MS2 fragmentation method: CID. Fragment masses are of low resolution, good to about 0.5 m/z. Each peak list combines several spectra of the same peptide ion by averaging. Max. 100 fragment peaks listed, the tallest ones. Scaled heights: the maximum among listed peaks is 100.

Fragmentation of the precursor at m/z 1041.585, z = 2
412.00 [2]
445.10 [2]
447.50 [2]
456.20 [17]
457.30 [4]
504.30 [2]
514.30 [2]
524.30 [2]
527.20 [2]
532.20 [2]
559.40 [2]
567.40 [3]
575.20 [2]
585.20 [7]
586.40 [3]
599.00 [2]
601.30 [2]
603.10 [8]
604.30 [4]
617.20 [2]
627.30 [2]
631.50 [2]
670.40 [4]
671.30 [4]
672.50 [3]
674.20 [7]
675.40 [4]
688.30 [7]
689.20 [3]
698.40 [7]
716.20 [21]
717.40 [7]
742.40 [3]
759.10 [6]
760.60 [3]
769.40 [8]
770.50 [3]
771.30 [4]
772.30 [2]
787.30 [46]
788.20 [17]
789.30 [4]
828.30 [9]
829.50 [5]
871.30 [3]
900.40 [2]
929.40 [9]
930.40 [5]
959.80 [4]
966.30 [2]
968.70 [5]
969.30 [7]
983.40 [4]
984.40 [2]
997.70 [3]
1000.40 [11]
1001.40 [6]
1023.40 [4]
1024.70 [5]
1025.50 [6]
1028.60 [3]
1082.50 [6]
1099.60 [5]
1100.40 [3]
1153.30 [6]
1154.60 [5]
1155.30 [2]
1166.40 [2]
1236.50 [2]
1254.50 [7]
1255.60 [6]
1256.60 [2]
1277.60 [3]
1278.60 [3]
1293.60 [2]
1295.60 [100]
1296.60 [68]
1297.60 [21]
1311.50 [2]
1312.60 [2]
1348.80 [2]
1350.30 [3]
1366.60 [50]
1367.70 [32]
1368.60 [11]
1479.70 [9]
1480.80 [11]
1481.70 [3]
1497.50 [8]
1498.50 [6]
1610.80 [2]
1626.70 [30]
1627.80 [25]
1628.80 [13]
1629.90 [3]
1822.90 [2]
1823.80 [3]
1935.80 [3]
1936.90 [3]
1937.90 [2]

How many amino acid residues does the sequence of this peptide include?
Its length is 20 residues.

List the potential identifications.
GVDAIFIAPVVATGWEPVLK
Conf.: almost certain, 99%
Next best: none

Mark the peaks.
y4+ at 456.20, y4+ iso1 at 457.30, a6+ at 575.20, b6+ at 603.10, a7+ at 688.30, b7+ at 716.20, b8-H2O+ at 769.40, b8-H2O+ iso1 at 770.50, y6+ at 771.30, y6+ iso1 at 772.30, b8+ at 787.30, b8+ iso1 at 788.20, y7+ at 828.30, y8+ at 929.40, y8+ iso1 at 930.40, y9+ at 1000.40, y9+ iso1 at 1001.40, b11+ at 1082.50, y10+ at 1099.60, y10+ iso1 at 1100.40, b13-H2O+ at 1236.50, b13+ at 1254.50, b13+ iso1 at 1255.60, y12-H2O+ at 1277.60, b14-H2O+ at 1293.60, y12+ at 1295.60, y12+ iso1 at 1296.60, b14+ at 1311.50, y13+ at 1366.60, y13+ iso1 at 1367.70, y14+ at 1479.70, y14+ iso1 at 1480.80, b16+ or y15+ at 1626.70, b18+ at 1822.90, b18+ iso1 at 1823.80, b19+ at 1935.80, b19+ iso1 at 1936.90

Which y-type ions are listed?
y4, y6, y7, y8, y9, y10, y12, y13 and y14.

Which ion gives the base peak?
Ion: y12+. m/z: 1295.60. Corresponds to the last 12 residues (PVVATGWEPVLK), charge 1+.